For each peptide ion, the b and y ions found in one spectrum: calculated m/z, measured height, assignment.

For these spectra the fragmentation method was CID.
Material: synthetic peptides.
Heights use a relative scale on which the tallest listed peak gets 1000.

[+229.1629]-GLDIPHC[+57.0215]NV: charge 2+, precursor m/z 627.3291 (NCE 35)
• 515.3027=1000 (b3)
• 568.7896=550 (b8 2+)
• 862.4984=230 (b6)
• 511.7682=220 (b7 2+)
• 739.3556=180 (y6)
• 431.7528=170 (b6 2+)
• 392.1598=100 (y3)
• 529.2188=100 (y4)
• 725.4395=50 (b5)
• 400.2757=20 (b2)
• 628.3867=10 (b4)

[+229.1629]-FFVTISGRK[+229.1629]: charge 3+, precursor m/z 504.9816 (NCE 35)
• 569.3345=1000 (b8 2+)
• 724.4232=674 (b4)
• 376.2757=535 (y1)
• 623.3754=419 (b3)
• 377.2386=349 (b1)
• 495.3189=279 (y7 2+)
• 524.3070=209 (b2)
• 837.5072=140 (b5)
• 445.7847=93 (y6 2+)
• 188.6415=70 (y1 2+)
• 395.2608=70 (y5 2+)
• 676.4304=70 (y4)
• 890.5621=70 (y6)
• 981.5607=70 (b7)
• 266.6920=47 (y2 2+)
• 295.2028=47 (y3 2+)
• 338.7188=47 (y4 2+)
• 924.5392=47 (b6)
• 589.3983=23 (y3)
• 789.5144=23 (y5)
• 989.6305=23 (y7)

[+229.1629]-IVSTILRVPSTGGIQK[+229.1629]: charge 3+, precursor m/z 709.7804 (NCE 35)
• 893.0434=1000 (y15 2+)
• 843.5092=460 (y14 2+)
• 506.8394=350 (b7 2+)
• 1016.5938=350 (y8)
• 508.8005=230 (y8 2+)
• 343.2543=210 (b1)
• 674.4398=210 (y4)
• 698.9399=200 (b11 2+)
• 376.2757=180 (y1)
• 556.3737=140 (b8 2+)
• 630.4024=130 (b4)
• 636.3853=130 (y10 2+)
• 442.3227=120 (b2)
• 731.4613=120 (y5)
• 743.4865=120 (b5)
• 876.5327=120 (b15 2+)
• 504.3343=100 (y2)
• 799.9932=100 (y13 2+)
• 692.9273=90 (y11 2+)
• 749.4694=90 (y12 2+)
• 856.5705=80 (b6)
• 1115.6622=80 (y9)
• 529.3547=70 (b3)
• 755.9614=70 (b13 2+)
• 812.5034=70 (b14 2+)
• 1111.7400=70 (b8)
• 648.4161=50 (b10 2+)
• 832.5090=50 (y6)
• 416.7581=40 (y6 2+)
• 558.3347=40 (y9 2+)
• 604.9000=40 (b9 2+)
• 617.4184=40 (y3)
• 727.4506=40 (b12 2+)
• 919.5410=40 (y7)
• 1012.6716=30 (b7)
• 252.6708=20 (y2 2+)
• 1623.9995=20 (b14)
• 460.2741=10 (y7 2+)

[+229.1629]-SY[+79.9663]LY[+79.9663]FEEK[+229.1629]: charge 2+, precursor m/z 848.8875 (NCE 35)
• 376.2757=1000 (y1)
• 1192.4567=550 (b6)
• 1321.4993=550 (b7)
• 1137.5431=520 (y6)
• 505.3183=490 (y2)
• 781.4293=380 (y4)
• 634.3609=340 (y3)
• 560.2319=270 (b2)
• 673.3160=250 (b3)
• 1063.4141=250 (b5)
• 1024.4590=230 (y5)
• 916.3456=220 (b4)
• 317.2022=150 (b1)
• 1380.5728=140 (y7)
• 690.7900=50 (y7 2+)
• 512.7332=10 (y5 2+)

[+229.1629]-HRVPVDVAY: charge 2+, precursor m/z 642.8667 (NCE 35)
• 467.2137=1000 (y4)
• 552.3298=500 (b8 2+)
• 516.8112=220 (b7 2+)
• 622.3986=40 (b3)
• 409.7635=30 (b5 2+)
• 523.3303=30 (b2)
• 663.3348=20 (y6)
• 933.5468=20 (b6)
• 1032.6152=20 (b7)
• 253.1183=10 (y2)
• 459.7558=10 (y8 2+)
• 762.4033=10 (y7)
• 918.5043=10 (y8)